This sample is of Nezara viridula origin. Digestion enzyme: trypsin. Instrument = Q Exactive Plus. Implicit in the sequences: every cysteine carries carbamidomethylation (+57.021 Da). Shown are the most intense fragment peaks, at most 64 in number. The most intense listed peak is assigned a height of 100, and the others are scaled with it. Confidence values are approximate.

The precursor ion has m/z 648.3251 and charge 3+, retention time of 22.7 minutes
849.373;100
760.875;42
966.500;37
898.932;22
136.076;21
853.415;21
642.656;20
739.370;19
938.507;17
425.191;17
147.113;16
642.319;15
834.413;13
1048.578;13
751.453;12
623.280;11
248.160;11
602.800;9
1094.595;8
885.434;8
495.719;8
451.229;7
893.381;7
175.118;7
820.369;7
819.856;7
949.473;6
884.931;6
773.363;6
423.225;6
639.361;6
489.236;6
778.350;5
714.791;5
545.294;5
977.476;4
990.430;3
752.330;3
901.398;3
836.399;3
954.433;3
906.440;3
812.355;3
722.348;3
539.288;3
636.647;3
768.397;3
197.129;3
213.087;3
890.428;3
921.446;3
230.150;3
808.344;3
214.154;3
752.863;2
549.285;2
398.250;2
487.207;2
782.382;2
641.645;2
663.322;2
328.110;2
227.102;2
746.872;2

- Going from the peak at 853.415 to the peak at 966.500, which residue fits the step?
  The spacing of 113.085 matches leucine or isoleucine (L/I), whose residue mass is 113.084.

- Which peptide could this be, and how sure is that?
  QIRPEDNLKPEGDFER
Estimated confidence: 0.99
Other contenders: -

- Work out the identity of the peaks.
    175.118 y1
  214.154 a2
  227.102 internal-PE
  248.160 b4++
  398.250 b3
  425.191 y7++
  451.229 y3
  489.236 y8++
  539.288 b9-NH3++
  602.800 y10++
  623.280 y5
  642.319 precursor-H2O+++
  642.656 precursor-NH3+++
  722.348 b6-NH3
  739.370 b6
  746.872 b13++
  752.330 y6
  773.363 y13++
  836.399 b7-NH3
  849.373 y7
  853.415 b7
  884.931 b15++
  885.434 b15++ iso1
  938.507 a8
  949.473 b8-NH3
  966.500 b8
  977.476 y8
  1094.595 b9

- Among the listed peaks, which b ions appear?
  b3, b4, b6, b7, b8, b9, b13 and b15.

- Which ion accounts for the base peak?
  That peak, m/z 849.373, is y7: the last 7 residues (PEGDFER), charge 1+.

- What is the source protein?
  Uncharacterized protein (NEZAVI_LOCUS3782, A0A9P0H2R7), residues 3257 to 3272.